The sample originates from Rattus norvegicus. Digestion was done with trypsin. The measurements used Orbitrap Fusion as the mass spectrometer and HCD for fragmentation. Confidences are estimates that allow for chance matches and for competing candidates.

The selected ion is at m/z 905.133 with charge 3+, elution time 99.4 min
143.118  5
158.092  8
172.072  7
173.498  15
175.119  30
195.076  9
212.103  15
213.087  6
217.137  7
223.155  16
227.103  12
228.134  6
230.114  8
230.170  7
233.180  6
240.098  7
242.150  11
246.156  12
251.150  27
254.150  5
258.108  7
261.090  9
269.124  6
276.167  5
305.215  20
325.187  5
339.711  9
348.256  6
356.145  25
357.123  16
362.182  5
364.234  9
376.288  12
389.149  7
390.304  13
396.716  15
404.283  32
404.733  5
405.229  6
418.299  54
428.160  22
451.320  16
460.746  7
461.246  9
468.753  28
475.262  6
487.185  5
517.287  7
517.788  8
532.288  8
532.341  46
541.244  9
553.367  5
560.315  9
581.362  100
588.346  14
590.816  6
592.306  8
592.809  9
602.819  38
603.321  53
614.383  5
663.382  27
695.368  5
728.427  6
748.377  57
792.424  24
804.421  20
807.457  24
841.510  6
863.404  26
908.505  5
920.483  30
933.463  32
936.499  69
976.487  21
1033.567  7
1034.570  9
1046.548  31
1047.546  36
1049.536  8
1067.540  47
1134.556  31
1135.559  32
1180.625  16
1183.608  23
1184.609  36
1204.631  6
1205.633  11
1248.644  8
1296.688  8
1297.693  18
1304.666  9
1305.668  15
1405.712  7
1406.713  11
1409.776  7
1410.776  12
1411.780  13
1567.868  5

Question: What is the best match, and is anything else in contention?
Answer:
1. [+304.2071]-IYPEEMIQTGISAIDGMNSIAR (99%)

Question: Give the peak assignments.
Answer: 175.12 [y1 +R], 246.16 [y2 +A], 560.32 [y5 +NSI], 748.38 [y7 +GM], 863.40 [y8 +D], 976.49 [y9 +I], 1134.56 [y11 +SA], 1304.67 [y13 +GI], 1405.71 [y14 +T], 418.30 [b1 +[+304.2071]-I], 581.36 [b2 +Y], 807.46 [b4 +PE], 936.50 [b5 +E], 1067.54 [b6 +M], 1180.63 [b7 +I], 158.09 [y1-NH3], 1049.54 [b6-H2O], 390.30 [a1], 553.37 [a2], 908.51 [a5], 356.15 [int. PEE], 487.19 [int. PEEM], 305.22 [whole tag], 1135.56 [y11 iso1], 1406.71 [y14 iso1]

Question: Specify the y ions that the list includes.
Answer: y1, y2, y5, y7, y8, y9, y11, y13 and y14.

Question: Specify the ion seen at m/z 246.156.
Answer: The signal at m/z 246.156 corresponds to y2, namely the last 2 residues (AR), charge 1+.

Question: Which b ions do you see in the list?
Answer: b1, b2, b4, b5, b6 and b7.

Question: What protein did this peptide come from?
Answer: V-type proton ATPase subunit B, brain isoform (Atp6v1b2, P62815), residues 164 to 185.